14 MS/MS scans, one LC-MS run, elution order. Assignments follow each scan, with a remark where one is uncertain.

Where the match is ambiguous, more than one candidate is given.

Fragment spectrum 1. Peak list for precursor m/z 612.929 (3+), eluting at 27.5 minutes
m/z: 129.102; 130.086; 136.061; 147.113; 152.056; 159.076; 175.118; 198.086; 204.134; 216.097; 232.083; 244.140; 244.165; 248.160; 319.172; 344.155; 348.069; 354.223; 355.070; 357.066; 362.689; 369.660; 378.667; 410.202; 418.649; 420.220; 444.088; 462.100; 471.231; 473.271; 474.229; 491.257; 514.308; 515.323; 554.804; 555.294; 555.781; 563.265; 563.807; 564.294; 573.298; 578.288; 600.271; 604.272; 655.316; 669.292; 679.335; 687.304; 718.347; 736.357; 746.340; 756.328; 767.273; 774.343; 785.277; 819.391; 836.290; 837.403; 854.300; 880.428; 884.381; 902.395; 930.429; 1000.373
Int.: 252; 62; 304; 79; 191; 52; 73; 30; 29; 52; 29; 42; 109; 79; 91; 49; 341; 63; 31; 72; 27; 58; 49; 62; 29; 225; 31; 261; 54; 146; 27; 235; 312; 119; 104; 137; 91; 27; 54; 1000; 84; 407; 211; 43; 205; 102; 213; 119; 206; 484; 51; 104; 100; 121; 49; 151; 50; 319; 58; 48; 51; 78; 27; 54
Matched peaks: 159.076 -> TG internal | 175.118 -> y1 | 198.086 -> SQ-H2O internal | 216.097 -> SQ internal | 244.140 -> b2 | 319.172 -> y3 | 344.155 -> b7-H3PO4++ | 410.202 -> y9-H2O++ | 420.220 -> y4 | 471.231 -> b5-H3PO4 | 474.229 -> y5-NH3 | 491.257 -> y5 | 578.288 -> y6 | 600.271 -> b6-H3PO4 | 669.292 -> y14-H3PO4++ | 679.335 -> y7 | 687.304 -> b7-H3PO4 | 718.347 -> y8-H2O | 736.357 -> y8 | 767.273 -> b7-H2O | 774.343 -> b8-H3PO4 | 785.277 -> b7 | 819.391 -> y9-H2O | 837.403 -> y9 | 854.300 -> b8-H2O | 902.395 -> b9-H3PO4 | 1000.373 -> b9
Sequence: SRTGS[Phospho]ESSQTGTSATSGR 0.70; or SRT[Phospho]GSESSQTGTSATSGR 0.25

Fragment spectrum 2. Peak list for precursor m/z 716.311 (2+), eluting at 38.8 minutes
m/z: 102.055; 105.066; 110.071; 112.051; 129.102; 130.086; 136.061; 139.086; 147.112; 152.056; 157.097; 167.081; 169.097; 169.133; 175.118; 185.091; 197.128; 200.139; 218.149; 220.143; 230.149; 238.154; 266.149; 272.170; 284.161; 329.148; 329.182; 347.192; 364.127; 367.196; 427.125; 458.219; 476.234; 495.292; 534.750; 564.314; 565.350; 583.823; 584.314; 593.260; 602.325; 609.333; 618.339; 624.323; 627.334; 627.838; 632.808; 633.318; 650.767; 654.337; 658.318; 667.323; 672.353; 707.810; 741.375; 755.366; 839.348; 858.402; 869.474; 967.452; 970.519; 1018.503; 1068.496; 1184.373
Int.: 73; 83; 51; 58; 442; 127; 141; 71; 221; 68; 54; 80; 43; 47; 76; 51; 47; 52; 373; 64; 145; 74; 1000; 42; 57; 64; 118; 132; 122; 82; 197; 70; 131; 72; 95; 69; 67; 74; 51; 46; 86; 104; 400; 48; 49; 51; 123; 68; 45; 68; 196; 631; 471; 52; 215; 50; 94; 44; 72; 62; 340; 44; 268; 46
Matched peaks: 102.055 -> E immonium | 129.102 -> y1-H2O | 130.086 -> y1-NH3 | 147.112 -> y1 | 167.081 -> b2-H3PO4 | 169.133 -> PV-CO internal | 197.128 -> PV internal | 200.139 -> y2-H2O | 218.149 -> y2 | 230.149 -> TK internal | 266.149 -> b3-H3PO4 | 329.182 -> y3-H2O | 347.192 -> y3 | 364.127 -> b3 | 367.196 -> b4-H3PO4 | 458.219 -> y4-H2O | 476.234 -> y4 | 495.292 -> b5-H3PO4 | 534.750 -> y9++ | 583.823 -> y11-H3PO4++ | 632.808 -> y11++ | 654.337 -> y6-H2O | 667.323 -> precursor-H3PO4++ | 672.353 -> y6 | 741.375 -> y7-H3PO4 | 839.348 -> y7 | 858.402 -> b8-H3PO4 | 869.474 -> y8-H3PO4 | 967.452 -> y8 | 970.519 -> y9-H3PO4 | 1068.496 -> y9
Sequence: S[Phospho]PVTKS[Phospho]PVEEAK 0.99
Matched intensity: 69% | Bond coverage: 9 of 11

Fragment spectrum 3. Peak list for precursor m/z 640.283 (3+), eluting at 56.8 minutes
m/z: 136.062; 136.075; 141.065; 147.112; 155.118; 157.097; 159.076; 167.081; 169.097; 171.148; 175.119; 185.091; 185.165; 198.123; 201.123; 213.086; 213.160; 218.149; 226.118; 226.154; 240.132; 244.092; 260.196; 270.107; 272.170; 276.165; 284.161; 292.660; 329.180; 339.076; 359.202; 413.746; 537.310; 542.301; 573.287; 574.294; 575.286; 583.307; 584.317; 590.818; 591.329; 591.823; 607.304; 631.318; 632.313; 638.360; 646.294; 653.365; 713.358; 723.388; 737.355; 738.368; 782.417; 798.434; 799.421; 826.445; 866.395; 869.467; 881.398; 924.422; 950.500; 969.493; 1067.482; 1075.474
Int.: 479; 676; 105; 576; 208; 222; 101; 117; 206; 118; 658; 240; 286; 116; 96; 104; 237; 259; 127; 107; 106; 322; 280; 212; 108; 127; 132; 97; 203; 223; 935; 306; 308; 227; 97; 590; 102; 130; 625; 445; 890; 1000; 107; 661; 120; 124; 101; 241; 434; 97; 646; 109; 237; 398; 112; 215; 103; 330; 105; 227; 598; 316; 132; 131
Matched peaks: 136.075 -> Y immonium | 169.097 -> b2-NH3 | 175.119 -> y1 | 226.118 -> b5-NH3++ | 359.202 -> y3 | 574.294 -> y5 | 631.318 -> b6 | 737.355 -> y6 | 866.395 -> y7
Sequence: KGQPGYPSS[Phospho]AEYSQPSR 0.45; or KGQPGYPS[Phospho]SAEYSQPSR 0.40

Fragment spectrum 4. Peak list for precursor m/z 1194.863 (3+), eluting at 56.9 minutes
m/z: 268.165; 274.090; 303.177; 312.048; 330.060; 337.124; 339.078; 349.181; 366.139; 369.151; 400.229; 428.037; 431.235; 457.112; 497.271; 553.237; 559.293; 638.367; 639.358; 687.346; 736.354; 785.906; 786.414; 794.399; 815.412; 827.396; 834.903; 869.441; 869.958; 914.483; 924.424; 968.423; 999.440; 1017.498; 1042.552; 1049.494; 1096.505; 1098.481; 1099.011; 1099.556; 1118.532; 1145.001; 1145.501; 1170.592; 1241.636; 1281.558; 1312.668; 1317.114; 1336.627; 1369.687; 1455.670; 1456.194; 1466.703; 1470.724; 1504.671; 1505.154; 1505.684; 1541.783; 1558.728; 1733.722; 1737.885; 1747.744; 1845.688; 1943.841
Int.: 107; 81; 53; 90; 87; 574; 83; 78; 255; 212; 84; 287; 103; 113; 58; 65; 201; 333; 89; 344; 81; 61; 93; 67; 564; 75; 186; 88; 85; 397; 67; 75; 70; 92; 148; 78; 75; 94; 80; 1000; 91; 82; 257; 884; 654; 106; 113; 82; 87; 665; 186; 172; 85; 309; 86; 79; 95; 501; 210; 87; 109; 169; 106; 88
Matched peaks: 268.165 -> APV internal | 303.177 -> y2 | 369.151 -> b6-H3PO4 | 431.235 -> y3 | 497.271 -> PVATGA internal | 553.237 -> b8-H3PO4 | 559.293 -> y4 | 687.346 -> y5 | 815.412 -> y6 | 869.441 -> y17++ | 914.483 -> y7 | 1042.552 -> y8 | 1099.556 -> y9 | 1170.592 -> y10 | 1241.636 -> y11 | 1312.668 -> y12 | 1369.687 -> y13 | 1466.703 -> y30++ | 1470.724 -> y14 | 1541.783 -> y15 | 1558.728 -> y32++ | 1737.885 -> y17 | 1845.688 -> b21 | 1943.841 -> b23-H3PO4
Sequence: GGAGGS[Phospho]PSSSSGSGSSREDSAPVATGAAAGQVQQQQQR 0.85
Matched intensity: 59% | Bond coverage: 17 of 37

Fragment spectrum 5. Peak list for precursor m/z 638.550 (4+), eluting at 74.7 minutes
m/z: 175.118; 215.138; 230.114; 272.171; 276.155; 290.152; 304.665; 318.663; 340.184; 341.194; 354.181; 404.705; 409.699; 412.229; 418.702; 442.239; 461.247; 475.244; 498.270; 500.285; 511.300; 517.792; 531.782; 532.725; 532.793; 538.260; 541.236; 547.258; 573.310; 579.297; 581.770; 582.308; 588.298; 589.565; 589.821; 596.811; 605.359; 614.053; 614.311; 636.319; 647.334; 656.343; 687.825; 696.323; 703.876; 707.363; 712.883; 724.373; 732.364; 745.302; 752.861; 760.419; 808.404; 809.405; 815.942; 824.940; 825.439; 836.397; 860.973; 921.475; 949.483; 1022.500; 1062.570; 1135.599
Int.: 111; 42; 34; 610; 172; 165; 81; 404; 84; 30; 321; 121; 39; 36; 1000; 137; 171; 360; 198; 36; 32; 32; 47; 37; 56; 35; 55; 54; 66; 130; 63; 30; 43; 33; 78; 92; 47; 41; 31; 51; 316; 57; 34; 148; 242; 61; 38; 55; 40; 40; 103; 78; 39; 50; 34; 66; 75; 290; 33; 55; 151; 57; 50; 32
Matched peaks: 175.118 -> y1 | 215.138 -> IT internal | 230.114 -> TQ internal | 272.171 -> y2 | 290.152 -> b5++ | 318.663 -> b6++ | 341.194 -> y3-H3PO4 | 354.181 -> b7++ | 409.699 -> b8-H2O++ | 412.229 -> y4-H3PO4 | 418.702 -> b8++ | 442.239 -> b4 | 475.244 -> b9++ | 498.270 -> y10-H3PO4++ | 511.300 -> y5-H3PO4 | 531.782 -> b10++ | 547.258 -> y10++ | 573.310 -> b11-H2O++ | 579.297 -> b5 | 581.770 -> y11-H3PO4++ | 582.308 -> b11++ | 614.053 -> precursor-H3PO4++++ | 636.319 -> b6 | 696.323 -> y13-H3PO4++ | 707.363 -> b7 | 752.861 -> y14-H3PO4++ | 808.404 -> a8 | 809.405 -> y15-H3PO4++ | 836.397 -> b8 | 949.483 -> b9 | 1062.570 -> b10
Sequence: ARVDHGAEIITQS[Phospho]PGRSSVAS[Phospho]PR 0.95
Matched intensity: 67% | Bond coverage: 11 of 22

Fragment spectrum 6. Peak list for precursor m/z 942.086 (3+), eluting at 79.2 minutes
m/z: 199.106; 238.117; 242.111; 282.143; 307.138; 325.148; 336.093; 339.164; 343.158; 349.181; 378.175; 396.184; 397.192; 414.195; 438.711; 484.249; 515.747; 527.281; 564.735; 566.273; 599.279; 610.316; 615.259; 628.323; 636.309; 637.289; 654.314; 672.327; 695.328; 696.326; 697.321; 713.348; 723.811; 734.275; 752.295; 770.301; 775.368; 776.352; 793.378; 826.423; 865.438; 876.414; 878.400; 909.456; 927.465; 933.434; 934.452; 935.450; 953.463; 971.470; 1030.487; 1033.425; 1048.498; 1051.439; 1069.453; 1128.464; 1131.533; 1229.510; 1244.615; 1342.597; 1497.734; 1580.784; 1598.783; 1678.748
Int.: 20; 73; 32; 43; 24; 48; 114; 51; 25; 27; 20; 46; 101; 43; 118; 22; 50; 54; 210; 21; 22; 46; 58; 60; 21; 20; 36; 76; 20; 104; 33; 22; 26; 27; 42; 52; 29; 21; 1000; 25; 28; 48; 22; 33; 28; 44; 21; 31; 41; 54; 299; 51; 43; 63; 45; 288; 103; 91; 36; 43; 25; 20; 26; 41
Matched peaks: 199.106 -> TP internal | 242.111 -> PGS internal | 282.143 -> PPS internal | 336.093 -> PGT[Phospho] internal | 343.158 -> TPGS internal | 349.181 -> y3 | 397.192 -> y7++ | 414.195 -> PGSTA internal | 438.711 -> y8-H3PO4++ | 484.249 -> b6-H3PO4 | 515.747 -> y10-H3PO4++ | 527.281 -> PGSTAI internal | 564.735 -> y10++ | 566.273 -> y11-H3PO4++ | 599.279 -> y5 | 615.259 -> y11++ | 672.327 -> b8-H3PO4 | 696.326 -> y6 | 752.295 -> b8-H2O | 770.301 -> b8 | 775.368 -> y7-H2O | 776.352 -> y7-NH3 | 793.378 -> y7 | 876.414 -> y8-H3PO4 | 878.400 -> y17++ | 933.434 -> y9-H3PO4 | 971.470 -> b11-H3PO4 | 1030.487 -> y10-H3PO4 | 1051.439 -> b11-H2O | 1069.453 -> b11 | 1128.464 -> y10 | 1131.533 -> y11-H3PO4 | 1229.510 -> y11 | 1244.615 -> y12-H3PO4 | 1342.597 -> y12 | 1497.734 -> b17-H3PO4 | 1598.783 -> b18-H3PO4 | 1678.748 -> b18-H2O
Sequence: AGKS[Phospho]GTSTPTTPGSTAITPGT[Phospho]PPSYSSR 0.35; or AGKSGTST[Phospho]PTTPGSTAITPGT[Phospho]PPSYSSR 0.20; or AGKSGT[Phospho]STPTTPGSTAITPGT[Phospho]PPSYSSR 0.20; or AGKSGTS[Phospho]TPTTPGSTAITPGT[Phospho]PPSYSSR 0.10

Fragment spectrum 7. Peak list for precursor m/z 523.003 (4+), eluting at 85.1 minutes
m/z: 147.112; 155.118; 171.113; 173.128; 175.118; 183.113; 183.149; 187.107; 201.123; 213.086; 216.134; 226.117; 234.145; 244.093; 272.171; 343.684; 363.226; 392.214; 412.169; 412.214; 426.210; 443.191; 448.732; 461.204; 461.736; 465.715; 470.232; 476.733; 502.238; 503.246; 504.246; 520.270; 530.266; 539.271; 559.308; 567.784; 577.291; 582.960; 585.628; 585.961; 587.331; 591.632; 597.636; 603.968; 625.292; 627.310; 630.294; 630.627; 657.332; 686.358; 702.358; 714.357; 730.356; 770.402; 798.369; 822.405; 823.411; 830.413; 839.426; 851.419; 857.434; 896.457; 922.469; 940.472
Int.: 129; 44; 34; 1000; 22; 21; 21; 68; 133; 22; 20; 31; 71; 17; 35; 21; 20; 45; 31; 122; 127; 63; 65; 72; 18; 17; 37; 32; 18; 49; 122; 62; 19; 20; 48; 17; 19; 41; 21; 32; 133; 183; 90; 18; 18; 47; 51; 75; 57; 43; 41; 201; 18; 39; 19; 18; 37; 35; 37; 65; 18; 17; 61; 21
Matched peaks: 147.112 -> y1 | 173.128 -> a2 | 183.113 -> b2-H2O | 201.123 -> b2 | 213.086 -> PD internal | 216.134 -> y2-H2O | 234.145 -> y2 | 392.214 -> y4 | 448.732 -> b8-H3PO4++ | 503.246 -> y5-NH3 | 520.270 -> y5 | 539.271 -> y10-H2O++ | 567.784 -> b10-H3PO4++ | 630.294 -> y16+++ | 630.627 -> y16+++ 13C | 657.332 -> y6 | 896.457 -> b8-H3PO4
Sequence: SLPDRT[Phospho]PFHTSLHQGTSK 0.85; or SLPDRTPFHT[Phospho]SLHQGTSK 0.05
Matched intensity: 45% | Bond coverage: 6 of 17

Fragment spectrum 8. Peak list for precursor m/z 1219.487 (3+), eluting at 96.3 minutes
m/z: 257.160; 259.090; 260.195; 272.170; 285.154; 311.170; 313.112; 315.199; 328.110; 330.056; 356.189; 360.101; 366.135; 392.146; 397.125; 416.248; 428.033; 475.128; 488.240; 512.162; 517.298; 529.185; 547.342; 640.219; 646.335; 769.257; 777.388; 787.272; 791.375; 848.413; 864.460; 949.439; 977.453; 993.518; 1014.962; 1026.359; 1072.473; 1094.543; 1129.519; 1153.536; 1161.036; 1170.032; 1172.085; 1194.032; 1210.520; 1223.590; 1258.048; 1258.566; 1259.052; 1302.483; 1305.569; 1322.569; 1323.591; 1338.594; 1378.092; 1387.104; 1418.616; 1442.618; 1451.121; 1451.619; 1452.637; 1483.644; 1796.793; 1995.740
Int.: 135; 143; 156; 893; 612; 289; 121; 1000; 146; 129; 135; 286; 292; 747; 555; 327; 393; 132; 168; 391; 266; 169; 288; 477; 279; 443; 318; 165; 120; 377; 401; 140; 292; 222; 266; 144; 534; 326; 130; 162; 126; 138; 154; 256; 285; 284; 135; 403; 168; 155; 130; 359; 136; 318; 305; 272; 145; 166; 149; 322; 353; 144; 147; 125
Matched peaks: 260.195 -> y2 | 328.110 -> b3-H2O | 488.240 -> y9-H2O++ | 547.342 -> y5 | 787.272 -> b7-H3PO4 | 864.460 -> y8 | 949.439 -> y17++ | 993.518 -> y9 | 1014.962 -> y18++ | 1072.473 -> y19++ | 1094.543 -> y10 | 1223.590 -> y11 | 1258.048 -> y22++ | 1322.569 -> y23++ | 1338.594 -> y12 | 1378.092 -> y24-NH3++ | 1442.618 -> y25-NH3++ | 1451.121 -> y25++ | 1451.619 -> y25++ 13C | 1452.637 -> y13 | 1796.793 -> y16
Sequence: ESES[Phospho]DQEQEEEIDMTSEKNDETESTETSVLK 0.50; or ES[Phospho]ESDQEQEEEIDMTSEKNDETESTETSVLK 0.40

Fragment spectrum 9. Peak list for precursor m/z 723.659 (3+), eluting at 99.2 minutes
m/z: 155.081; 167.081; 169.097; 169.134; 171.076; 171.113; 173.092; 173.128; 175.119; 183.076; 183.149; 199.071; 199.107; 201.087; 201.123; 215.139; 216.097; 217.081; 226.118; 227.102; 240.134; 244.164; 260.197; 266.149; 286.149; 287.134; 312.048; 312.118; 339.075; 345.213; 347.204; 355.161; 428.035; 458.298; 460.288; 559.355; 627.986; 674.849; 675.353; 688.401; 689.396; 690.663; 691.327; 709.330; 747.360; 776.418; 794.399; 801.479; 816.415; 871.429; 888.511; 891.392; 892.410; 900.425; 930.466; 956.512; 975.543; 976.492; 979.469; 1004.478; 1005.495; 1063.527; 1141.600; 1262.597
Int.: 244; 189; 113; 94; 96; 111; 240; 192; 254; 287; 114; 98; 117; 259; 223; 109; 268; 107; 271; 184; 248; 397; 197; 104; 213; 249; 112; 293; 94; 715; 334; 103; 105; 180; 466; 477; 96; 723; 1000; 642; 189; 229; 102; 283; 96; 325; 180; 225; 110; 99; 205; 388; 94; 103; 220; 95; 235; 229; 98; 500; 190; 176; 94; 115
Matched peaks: 175.119 -> y1 | 199.071 -> b2-NH3 | 216.097 -> b2 | 287.134 -> b3 | 347.204 -> y3 | 460.288 -> y4 | 559.355 -> y5 | 688.401 -> y6 | 709.330 -> b8-H3PO4 | 801.479 -> y7 | 888.511 -> y8 | 975.543 -> y9
Sequence: SQAAS[Phospho]PGQTNGDSSLEVLATR 0.85
Matched intensity: 25% | Bond coverage: 10 of 20

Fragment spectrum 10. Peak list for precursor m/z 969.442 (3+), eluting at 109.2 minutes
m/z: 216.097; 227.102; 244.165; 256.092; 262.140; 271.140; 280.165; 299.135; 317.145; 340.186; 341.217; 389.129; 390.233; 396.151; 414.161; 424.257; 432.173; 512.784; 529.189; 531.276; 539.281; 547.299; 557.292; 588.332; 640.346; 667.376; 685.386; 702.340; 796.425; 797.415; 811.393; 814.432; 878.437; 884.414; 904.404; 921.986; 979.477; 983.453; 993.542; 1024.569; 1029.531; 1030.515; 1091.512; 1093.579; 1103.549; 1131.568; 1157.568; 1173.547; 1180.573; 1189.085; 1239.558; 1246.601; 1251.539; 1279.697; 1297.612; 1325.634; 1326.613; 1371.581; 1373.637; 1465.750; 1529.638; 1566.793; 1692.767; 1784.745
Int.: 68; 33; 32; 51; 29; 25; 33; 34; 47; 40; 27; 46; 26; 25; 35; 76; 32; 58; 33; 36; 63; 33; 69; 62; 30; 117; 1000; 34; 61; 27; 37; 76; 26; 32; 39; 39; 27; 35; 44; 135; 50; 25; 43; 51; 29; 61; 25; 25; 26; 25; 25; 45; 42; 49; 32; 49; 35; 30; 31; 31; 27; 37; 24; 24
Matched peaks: 216.097 -> b3 | 227.102 -> EP internal | 262.140 -> y2 | 299.135 -> b4-H2O | 317.145 -> b4 | 340.186 -> PLE internal | 389.129 -> GTDD internal | 390.233 -> y3 | 414.161 -> b5-H2O | 424.257 -> PPTK internal | 432.173 -> b5 | 512.784 -> y9++ | 529.189 -> b6-H2O | 539.281 -> PPTKD internal | 547.299 -> y10-H3PO4++ | 588.332 -> y5 | 640.346 -> y12-H3PO4++ | 667.376 -> y6-H2O | 685.386 -> y6 | 796.425 -> y7-H2O | 797.415 -> y7-NH3 | 814.432 -> y7 | 1024.569 -> y9 | 1029.531 -> y19-H3PO4++ | 1093.579 -> y10-H3PO4 | 1131.568 -> y21-H3PO4++ | 1173.547 -> y10-H2O | 1180.573 -> y21++ | 1189.085 -> y22-H3PO4++ | 1246.601 -> y23-H3PO4++ | 1279.697 -> y12-H3PO4 | 1325.634 -> y25-H3PO4++ | 1371.581 -> b26-H2O++ | 1465.750 -> y14-H3PO4 | 1529.638 -> b15 | 1566.793 -> y15-H3PO4 | 1784.745 -> b18-H3PO4
Sequence: SAGTDDGFTDFKTADSVS[Phospho]PLEPPTKDK 0.99
Matched intensity: 75% | Bond coverage: 11 of 26

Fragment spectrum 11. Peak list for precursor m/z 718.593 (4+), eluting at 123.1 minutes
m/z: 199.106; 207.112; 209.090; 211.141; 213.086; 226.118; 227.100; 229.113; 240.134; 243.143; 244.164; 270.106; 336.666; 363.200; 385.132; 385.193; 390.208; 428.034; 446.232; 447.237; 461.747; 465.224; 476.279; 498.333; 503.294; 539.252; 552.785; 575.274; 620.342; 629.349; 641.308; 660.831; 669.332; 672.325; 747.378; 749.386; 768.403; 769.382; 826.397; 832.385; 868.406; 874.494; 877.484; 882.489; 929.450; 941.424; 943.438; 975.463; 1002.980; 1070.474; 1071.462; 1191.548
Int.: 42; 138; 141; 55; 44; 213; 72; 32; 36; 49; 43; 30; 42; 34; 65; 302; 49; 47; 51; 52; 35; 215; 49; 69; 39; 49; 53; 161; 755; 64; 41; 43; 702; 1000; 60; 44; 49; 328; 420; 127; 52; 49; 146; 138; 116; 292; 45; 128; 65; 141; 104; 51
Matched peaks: 199.106 -> PE-CO internal | 209.090 -> PE-H2O internal | 211.141 -> PL internal | 213.086 -> DP internal | 226.118 -> b2-NH3 | 227.100 -> PE internal | 243.143 -> b2 | 270.106 -> DGP internal | 336.666 -> y6++ | 385.193 -> y7++ | 390.208 -> b3 | 446.232 -> y4 | 465.224 -> b9-H3PO4++ | 575.274 -> y5 | 672.325 -> y6 | 747.378 -> b14-H3PO4++ | 769.382 -> y7 | 826.397 -> y8 | 941.424 -> y9 | 1002.980 -> b19-H3PO4++ | 1070.474 -> y10
Sequence: NKFGS[Phospho]ADNIAHLKDPLEDGPPEEAAR 0.90
Matched intensity: 53% | Bond coverage: 9 of 25

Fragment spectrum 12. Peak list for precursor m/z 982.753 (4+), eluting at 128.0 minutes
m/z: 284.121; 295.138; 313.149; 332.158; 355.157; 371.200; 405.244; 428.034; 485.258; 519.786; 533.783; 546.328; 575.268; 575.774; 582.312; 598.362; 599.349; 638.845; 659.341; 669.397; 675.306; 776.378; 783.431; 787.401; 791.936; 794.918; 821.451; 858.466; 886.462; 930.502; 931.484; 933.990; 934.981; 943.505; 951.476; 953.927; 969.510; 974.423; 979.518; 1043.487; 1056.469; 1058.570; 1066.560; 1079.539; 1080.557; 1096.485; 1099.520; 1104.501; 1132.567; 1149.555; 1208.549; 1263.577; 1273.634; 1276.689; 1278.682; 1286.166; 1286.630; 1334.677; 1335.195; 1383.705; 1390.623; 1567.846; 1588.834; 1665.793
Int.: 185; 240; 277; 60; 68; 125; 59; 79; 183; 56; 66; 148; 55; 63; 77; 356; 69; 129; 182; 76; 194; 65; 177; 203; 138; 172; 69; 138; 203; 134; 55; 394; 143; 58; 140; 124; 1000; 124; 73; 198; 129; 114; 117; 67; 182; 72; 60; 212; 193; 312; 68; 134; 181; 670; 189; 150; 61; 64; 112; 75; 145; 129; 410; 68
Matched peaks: 295.138 -> PSQ-H2O internal | 313.149 -> PSQ internal | 371.200 -> y3 | 405.244 -> PPPL internal | 485.258 -> b8-H3PO4++ | 533.783 -> b9-H3PO4++ | 582.312 -> b10-H3PO4++ | 599.349 -> PPPPPL internal | 638.845 -> y12++ | 659.341 -> b5 | 675.306 -> PSQYAQ internal | 787.401 -> b6 | 794.918 -> y15++ | 821.451 -> y7 | 886.462 -> b7 | 969.510 -> b8-H3PO4 | 979.518 -> y9 | 1066.560 -> b9-H3PO4 | 1080.557 -> y10 | 1276.689 -> y12 | 1567.846 -> b14-H3PO4 | 1588.834 -> y15 | 1665.793 -> b14
Sequence: RYEPLQVT[Phospho]PPPPPLPSQYAQPSQPVTSASLHIHSK 0.90
Matched intensity: 48% | Bond coverage: 10 of 34

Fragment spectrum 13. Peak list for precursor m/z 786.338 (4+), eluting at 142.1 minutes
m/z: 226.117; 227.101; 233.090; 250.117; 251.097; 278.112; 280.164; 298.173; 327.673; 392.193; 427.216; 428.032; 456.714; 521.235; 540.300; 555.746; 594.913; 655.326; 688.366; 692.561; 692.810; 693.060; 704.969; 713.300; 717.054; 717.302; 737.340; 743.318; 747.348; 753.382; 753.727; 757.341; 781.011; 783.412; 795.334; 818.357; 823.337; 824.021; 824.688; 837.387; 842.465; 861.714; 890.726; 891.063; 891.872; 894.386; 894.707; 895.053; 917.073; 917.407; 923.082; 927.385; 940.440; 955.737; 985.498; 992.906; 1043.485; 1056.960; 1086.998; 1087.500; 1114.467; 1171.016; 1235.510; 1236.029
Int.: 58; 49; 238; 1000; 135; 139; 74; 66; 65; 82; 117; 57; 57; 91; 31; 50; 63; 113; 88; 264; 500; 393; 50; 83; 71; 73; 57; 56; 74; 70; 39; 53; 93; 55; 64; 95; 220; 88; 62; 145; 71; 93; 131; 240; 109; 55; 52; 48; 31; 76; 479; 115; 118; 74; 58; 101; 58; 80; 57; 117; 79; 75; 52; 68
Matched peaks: 250.117 -> a2 | 278.112 -> b2 | 280.164 -> PSL-H2O internal | 298.173 -> PSL internal | 327.673 -> y5++ | 392.193 -> y6++ | 427.216 -> PSLE internal | 456.714 -> y7++ | 521.235 -> y8++ | 540.300 -> PSLEL internal | 555.746 -> y9-H3PO4++ | 655.326 -> PSLELD internal | 713.300 -> y12-H3PO4++ | 717.054 -> y24++++ | 717.302 -> y24++++ 13C | 823.337 -> y14-H3PO4++ | 891.872 -> y15-H3PO4++ | 927.385 -> y16-H3PO4++ | 955.737 -> y24+++ | 992.906 -> y17-H3PO4++ | 1056.960 -> y18-H3PO4++ | 1114.467 -> y19-H3PO4++ | 1171.016 -> y20-H3PO4++
Sequence: NYPSLELDKMAHGYGEES[Phospho]EEERGHER 0.99
Matched intensity: 39% | Bond coverage: 5 of 25

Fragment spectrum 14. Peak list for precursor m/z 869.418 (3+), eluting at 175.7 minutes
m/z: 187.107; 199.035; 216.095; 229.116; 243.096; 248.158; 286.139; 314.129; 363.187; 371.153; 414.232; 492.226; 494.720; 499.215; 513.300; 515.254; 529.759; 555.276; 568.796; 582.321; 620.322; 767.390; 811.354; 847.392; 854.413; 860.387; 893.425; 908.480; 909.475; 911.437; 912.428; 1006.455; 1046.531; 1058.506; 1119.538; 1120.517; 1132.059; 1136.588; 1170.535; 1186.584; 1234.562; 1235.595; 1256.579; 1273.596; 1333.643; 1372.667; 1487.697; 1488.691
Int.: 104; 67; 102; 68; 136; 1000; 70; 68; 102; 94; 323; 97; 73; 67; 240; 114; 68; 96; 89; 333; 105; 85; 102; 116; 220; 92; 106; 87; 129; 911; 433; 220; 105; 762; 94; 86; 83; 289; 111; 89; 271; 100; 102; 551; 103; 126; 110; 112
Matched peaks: 187.107 -> VS internal | 216.095 -> SQ internal | 229.116 -> ID internal | 248.158 -> y2 | 286.139 -> LGD internal | 363.187 -> y3 | 414.232 -> b4 | 492.226 -> y4 | 494.720 -> b9-H2O++ | 513.300 -> b5 | 529.759 -> y9++ | 555.276 -> PTQID internal | 568.796 -> b11-H3PO4++ | 582.321 -> b6-H3PO4 | 620.322 -> y5 | 767.390 -> y6 | 854.413 -> y7 | 860.387 -> b8-H2O | 893.425 -> y8-H2O | 908.480 -> b9-H3PO4 | 911.437 -> y8 | 1006.455 -> b9 | 1058.506 -> y9 | 1119.538 -> b10 | 1136.588 -> b11-H3PO4 | 1186.584 -> y10 | 1234.562 -> b11 | 1256.579 -> y11-NH3 | 1273.596 -> y11 | 1333.643 -> b12 | 1372.667 -> y12 | 1487.697 -> y13 | 1488.691 -> y13 13C
Sequence: KLGDVS[Phospho]PTQIDVSQFGSFKEDTK 0.95
Matched intensity: 80% | Bond coverage: 15 of 22

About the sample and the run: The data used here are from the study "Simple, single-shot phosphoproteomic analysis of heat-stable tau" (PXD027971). Species in the dataset: Macaca mulatta and Rattus norvegicus. Sample details: material: dorsolateral prefrontal cortex; time: 25.3 years of age; age group: aged; extract: heat-stable fraction, TiO2 phosphopeptide enrichment. The proteins had been digested by trypsin. Run on Q Exactive.